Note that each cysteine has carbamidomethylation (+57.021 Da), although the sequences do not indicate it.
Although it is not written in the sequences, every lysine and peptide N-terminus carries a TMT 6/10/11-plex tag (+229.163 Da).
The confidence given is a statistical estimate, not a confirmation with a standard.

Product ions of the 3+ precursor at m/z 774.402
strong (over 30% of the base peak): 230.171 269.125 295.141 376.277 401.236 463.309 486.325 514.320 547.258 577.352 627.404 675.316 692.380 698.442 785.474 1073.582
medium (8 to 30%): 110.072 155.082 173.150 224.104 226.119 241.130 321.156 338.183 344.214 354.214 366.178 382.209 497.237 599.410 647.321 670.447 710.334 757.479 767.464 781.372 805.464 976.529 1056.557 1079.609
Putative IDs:
1. NGILASPQS(+79.97)APGNLDNSK [0.75]
2. NGILAS(+79.97)PQSAPGNLDNSK [0.25]
The site of the modification is ambiguous.
Precursor neutral mass: 2320.184 Da
Peaks accounted for for the leading candidate:
int(PG): 155.082
int(PQ): 226.119
cleaved tag: 230.171
int(PGN): 269.125
y4-NH3²⁺: 338.183
b1: 344.214
y1: 376.277
int(PGNL): 382.209
b2: 401.236
y2: 463.309
a3: 486.325
int(PGNLD): 497.237
b3: 514.320
y3: 577.352
a4: 599.410
b4: 627.404
a5: 670.447
y4: 692.380
b5: 698.442
a6: 757.479
b6-H2O: 767.464
b6: 785.474
y5: 805.464
y7: 976.529
y8-NH3: 1056.557
y8: 1073.582
b9-H3PO4: 1079.609

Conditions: Source organism: Mus musculus. Conditions of this sample: strain: C57BL/6J; material: pancreatic islets.